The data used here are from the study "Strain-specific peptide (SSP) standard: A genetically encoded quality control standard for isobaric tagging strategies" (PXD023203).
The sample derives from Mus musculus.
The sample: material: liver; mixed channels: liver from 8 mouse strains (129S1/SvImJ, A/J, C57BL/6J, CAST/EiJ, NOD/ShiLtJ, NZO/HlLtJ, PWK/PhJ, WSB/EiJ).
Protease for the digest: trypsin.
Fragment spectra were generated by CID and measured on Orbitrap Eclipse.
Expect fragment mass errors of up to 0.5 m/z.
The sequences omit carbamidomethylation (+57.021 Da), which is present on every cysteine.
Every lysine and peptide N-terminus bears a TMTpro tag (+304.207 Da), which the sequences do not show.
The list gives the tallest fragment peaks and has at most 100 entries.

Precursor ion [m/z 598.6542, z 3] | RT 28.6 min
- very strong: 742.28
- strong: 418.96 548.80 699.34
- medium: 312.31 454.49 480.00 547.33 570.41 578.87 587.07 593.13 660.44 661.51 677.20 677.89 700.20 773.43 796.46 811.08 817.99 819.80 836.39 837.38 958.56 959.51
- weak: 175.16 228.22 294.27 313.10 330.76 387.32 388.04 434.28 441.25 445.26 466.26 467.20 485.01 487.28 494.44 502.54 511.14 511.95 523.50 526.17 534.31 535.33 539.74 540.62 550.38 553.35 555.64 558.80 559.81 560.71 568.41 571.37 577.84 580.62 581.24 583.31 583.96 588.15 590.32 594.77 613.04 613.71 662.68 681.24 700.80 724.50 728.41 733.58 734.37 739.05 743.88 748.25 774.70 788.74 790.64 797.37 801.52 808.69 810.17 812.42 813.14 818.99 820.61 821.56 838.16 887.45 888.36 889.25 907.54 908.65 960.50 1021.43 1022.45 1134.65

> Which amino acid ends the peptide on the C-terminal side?
Arginine, written R.

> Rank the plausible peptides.
EIILNAHEEEHR 99%

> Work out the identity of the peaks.
175.16: y1
312.31: y2
441.25: y3
570.41: y4
699.34: y5
836.39: y6
418.96: y6^2+
907.54: y7
1021.43: y8
1134.65: y9
434.28: b1
547.33: b2
660.44: b3
773.43: b4
958.56: b6
480.00: b6^2+
548.80: b7^2+
613.04: b8^2+
677.20: b9^2+
742.28: b10^2+
454.49: y7^2+ or y11^3+
661.51: b3 iso1
700.20: y5 iso1
908.65: y7 iso1
959.51: b6 iso1